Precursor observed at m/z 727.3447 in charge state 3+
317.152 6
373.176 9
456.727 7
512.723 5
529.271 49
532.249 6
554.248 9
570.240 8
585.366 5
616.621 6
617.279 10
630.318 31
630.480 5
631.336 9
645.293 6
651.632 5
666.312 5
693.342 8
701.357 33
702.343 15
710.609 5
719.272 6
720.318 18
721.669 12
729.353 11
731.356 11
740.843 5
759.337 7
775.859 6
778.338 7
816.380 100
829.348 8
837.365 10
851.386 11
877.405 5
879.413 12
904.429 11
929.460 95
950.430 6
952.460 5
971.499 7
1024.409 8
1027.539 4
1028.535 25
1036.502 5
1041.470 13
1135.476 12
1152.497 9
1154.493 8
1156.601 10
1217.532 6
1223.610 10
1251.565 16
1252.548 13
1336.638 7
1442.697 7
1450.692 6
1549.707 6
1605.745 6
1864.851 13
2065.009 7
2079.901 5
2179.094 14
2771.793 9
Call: SDLGPSYGGW(kyn)QVLDATPQER, probability 0.85
Mods: oxidation to kynurenine on W10; Molecular formula: C94H142N26O34; Calculated mass: 2179.0182 Da; Mass error: -2.7 ppm; Bond coverage: 11 of 19; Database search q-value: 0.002; From protein: Protein-glutamine gamma-glutamyltransferase E (TGM3, Q08188); Protein positions: 341-360; Measured neutral mass: 2179.012 Da; Stretches of unproven order: S1-L3, P5-Y7, G9-W10, P17-R20
Fragment ions:
  816.38 y(7)
  929.46 y(8)
  529.27 y(4)
  701.36 y(6)
  630.32 y(5)
  1028.54 y(9)
  720.32 b(7)
  1251.57 b(12)
  702.34 y(12)++
  1864.85 y(17)
  1135.48 b(11)-NH3
  721.67 precursor-NH3+++
  904.43 y(16)++
  1156.60 y(10)
  373.18 b(4)
  1152.50 b(11)
  693.34 y(12)-H2O++
  759.34 b(8)-H2O
  1442.70 y(13)-H2O
  456.73 y(8)-NH3++
  1605.75 y(14)-H2O

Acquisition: The biological source of the sample is Homo sapiens. Experimental condition: material: esophageal biopsy. The proteins were cleaved with trypsin. The peptides were measured on timsTOF Pro 2.